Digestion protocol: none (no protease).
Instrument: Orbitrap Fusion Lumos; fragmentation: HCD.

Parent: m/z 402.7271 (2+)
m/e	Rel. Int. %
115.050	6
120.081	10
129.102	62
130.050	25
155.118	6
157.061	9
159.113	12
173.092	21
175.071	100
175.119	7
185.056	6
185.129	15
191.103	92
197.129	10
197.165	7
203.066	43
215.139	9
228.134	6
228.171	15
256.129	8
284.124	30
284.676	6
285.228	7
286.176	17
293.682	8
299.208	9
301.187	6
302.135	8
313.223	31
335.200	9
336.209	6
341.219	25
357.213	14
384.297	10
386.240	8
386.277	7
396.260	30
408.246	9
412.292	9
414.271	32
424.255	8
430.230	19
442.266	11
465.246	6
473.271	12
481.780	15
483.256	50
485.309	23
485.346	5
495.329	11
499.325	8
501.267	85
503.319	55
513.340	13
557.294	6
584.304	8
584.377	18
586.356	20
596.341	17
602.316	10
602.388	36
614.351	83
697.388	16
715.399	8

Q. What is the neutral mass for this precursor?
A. The m/z less the proton mass (1.00728), all multiplied by 2, is 803.440 Da.

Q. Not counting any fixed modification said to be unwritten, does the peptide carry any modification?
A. No modifications to list.

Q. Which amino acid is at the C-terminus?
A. A = alanine.

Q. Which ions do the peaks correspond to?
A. 191.103 (y2) | 503.319 (y5) | 602.388 (y6) | 203.066 (b2) | 302.135 (b3) | 430.230 (b4) | 501.267 (b5) | 614.351 (b6) | 715.399 (b7) | 173.092 (y2-H2O) | 286.176 (y3-H2O) | 357.213 (y4-H2O) | 485.309 (y5-H2O) | 584.377 (y6-H2O) | 336.209 (y7-H2O²⁺) | 185.056 (b2-H2O) | 284.124 (b3-H2O) | 483.256 (b5-H2O) | 596.341 (b6-H2O) | 697.388 (b7-H2O) | 175.071 (a2) | 473.271 (a5) | 586.356 (a6) | 185.129 (int AL) | 197.129 (int LT-H2O) | 215.139 (int LT) | 228.171 (int VK) | 299.208 (int VKA) | 313.223 (int KAL) | 386.240 (int SVKA) | 412.292 (int VKAL) | 414.271 (int KALT)

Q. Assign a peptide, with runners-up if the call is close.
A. DSVKALTA [99%]

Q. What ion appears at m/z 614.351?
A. m/z 614.351 is b6: the first 6 residues (DSVKAL), charge 1+.

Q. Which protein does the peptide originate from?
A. Protein FAM167B (FAM167B, Q9BTA0), residues 25 to 32.

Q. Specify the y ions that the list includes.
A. y2, y5 and y6.